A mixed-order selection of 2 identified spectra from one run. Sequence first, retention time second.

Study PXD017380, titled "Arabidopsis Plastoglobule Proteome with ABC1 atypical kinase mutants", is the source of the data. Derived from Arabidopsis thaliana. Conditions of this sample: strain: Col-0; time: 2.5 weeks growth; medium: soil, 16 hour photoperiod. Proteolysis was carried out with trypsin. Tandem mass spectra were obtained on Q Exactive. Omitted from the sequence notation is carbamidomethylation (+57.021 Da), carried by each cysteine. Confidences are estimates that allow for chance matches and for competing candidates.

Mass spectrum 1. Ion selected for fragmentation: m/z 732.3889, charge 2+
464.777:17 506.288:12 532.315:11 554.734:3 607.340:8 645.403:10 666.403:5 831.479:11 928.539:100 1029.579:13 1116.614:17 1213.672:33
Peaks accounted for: y(7)++ = 464.777; y(8)-H2O++ = 506.288; y(4) = 532.315; y(10)++ = 607.340; y(5) = 645.403; internal-PWIIR = 666.403; y(6) = 831.479; y(7) = 928.539; y(8) = 1029.579; y(9) = 1116.614; y(10) = 1213.672
Best candidate: YSPSTPWIIRPF
Confidence in the match: very high, 99%
Retention time: 40.4 min

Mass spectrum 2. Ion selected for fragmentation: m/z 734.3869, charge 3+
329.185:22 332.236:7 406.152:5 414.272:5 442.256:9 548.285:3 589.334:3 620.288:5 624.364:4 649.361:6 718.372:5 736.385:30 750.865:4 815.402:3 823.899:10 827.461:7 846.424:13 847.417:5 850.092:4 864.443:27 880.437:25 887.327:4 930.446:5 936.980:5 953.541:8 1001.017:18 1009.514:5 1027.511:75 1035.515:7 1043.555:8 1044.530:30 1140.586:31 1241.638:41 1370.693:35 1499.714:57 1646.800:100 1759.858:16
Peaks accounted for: b(4) = 329.185; y(3) = 332.236; y(6) = 649.361; y(7)-H2O = 718.372; y(7) = 736.385; y(14)-NH3++ = 815.402; y(14)++ = 823.899; y(8)-H2O = 846.424; y(8)-NH3 = 847.417; y(8) = 864.443; y(15)++ = 880.437; y(16)++ = 936.980; y(18)++ = 1001.017; y(9)-H2O = 1009.514; y(9) = 1027.511; y(19)-H2O++ = 1035.515; b(10)-H2O = 1043.555; y(19)++ = 1044.530; y(10) = 1140.586; y(11) = 1241.638; y(12) = 1370.693; y(13) = 1499.714; y(14) = 1646.800; y(15) = 1759.858
Best candidate: ISGAILFEETLYQSTTDGKK
Confidence in the match: very high, 99%
Retention time: 37.7 min